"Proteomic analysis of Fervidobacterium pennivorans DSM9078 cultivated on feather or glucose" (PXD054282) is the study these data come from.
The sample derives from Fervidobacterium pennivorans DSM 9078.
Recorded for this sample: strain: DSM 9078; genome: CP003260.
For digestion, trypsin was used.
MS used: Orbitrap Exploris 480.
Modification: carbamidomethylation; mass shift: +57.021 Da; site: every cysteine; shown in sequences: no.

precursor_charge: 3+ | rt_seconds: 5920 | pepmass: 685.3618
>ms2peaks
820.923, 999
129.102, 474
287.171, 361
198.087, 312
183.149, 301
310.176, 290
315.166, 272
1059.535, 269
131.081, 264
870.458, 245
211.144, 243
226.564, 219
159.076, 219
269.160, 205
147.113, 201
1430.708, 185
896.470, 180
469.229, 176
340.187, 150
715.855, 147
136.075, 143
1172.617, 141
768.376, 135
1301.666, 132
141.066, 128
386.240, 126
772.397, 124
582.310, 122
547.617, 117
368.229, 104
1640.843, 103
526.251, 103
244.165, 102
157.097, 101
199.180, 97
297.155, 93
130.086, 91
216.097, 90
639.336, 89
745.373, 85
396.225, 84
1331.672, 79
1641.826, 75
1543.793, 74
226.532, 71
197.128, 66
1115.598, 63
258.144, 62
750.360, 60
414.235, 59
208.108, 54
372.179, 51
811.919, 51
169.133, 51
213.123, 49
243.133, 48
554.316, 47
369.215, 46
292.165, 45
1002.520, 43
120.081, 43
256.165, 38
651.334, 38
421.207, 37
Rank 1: GTGVVPLEELYKELSEYK (very high, 99%)
Modifications: none
Formula: C94H148N20O31
Precursor error: +0.8 ppm
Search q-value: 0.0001
Species: Fervidobacterium pennivorans
Neutral mass: 2053.064 Da
Peaks accounted for:
129.10  y1-H2O
130.09  y1-NH3
131.08  a2
136.08  Y immonium
141.07  b2-H2O
147.11  y1
157.10  GV internal
159.08  b2
169.13  VP-CO internal
183.15  PL-CO internal
197.13  VP internal
198.09  b3-H2O
211.14  PL internal
216.10  b3
243.13  LE internal
256.17  GVV internal
258.14  KE internal
287.17  a4
292.17  y2-H2O
297.16  b4-H2O
310.18  y2
315.17  b4
340.19  PLE internal
372.18  LEE internal
386.24  a5
396.23  b5-H2O
414.24  b5
421.21  y3-H2O
469.23  PLEE internal
526.25  y4
582.31  PLEEL internal
639.34  y5
651.33  y10++
715.86  y11++
745.37  PLEELY internal
750.36  y6-H2O
768.38  y6
772.40  y12++
811.92  y13-H2O++
820.92  y13++
870.46  y14++
896.47  y7
1059.54  y8
1172.62  y9
1301.67  y10
1430.71  y11
1543.79  y12
1640.84  y13